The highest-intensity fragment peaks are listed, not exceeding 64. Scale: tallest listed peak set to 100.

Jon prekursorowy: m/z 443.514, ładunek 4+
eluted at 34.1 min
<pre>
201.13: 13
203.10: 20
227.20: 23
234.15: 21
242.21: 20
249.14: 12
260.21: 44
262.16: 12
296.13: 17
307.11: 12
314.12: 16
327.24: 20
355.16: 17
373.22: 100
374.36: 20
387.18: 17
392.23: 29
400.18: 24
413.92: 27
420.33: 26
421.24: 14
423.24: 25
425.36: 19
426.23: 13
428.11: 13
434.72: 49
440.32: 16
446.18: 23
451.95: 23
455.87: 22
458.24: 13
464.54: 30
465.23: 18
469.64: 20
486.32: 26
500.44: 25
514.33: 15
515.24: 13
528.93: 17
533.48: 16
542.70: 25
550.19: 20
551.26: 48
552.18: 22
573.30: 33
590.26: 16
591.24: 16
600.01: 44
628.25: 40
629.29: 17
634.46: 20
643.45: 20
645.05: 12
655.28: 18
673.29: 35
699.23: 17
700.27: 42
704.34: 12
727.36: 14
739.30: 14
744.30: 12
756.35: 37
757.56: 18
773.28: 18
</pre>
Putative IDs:
  KLSEGIKN[Deamidated]GVGNSILIK, fair, 75%
Assigned peaks:
373.22 → y3
600.01 → b12++
260.21 → y2
700.27 → b14++
628.25 → b6
756.35 → b7 or b15++
573.30 → y5
486.32 → y4
374.36 → y3 13C
643.45 → b13++
242.21 → b2 or y2-H2O
629.29 → b6 13C
355.16 → y3-H2O
514.33 → b10++
727.36 → y7-NH3
458.24 → b4
744.30 → y7

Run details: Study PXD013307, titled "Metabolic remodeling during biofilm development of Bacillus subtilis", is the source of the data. Origin (species): Bacillus subtilis subsp. subtilis NCIB 3610 = ATCC 6051 = DSM 10. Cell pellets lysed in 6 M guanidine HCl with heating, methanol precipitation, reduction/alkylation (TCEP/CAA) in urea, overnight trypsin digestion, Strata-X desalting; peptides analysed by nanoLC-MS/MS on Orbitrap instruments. Recorded for this sample: strain: NCIB 3610; material: pellicle biofilm cells; time: 28 h. Digested with trypsin. Peptide fragmentation: HCD. The fragment scans are low resolution (about ±0.5 m/z).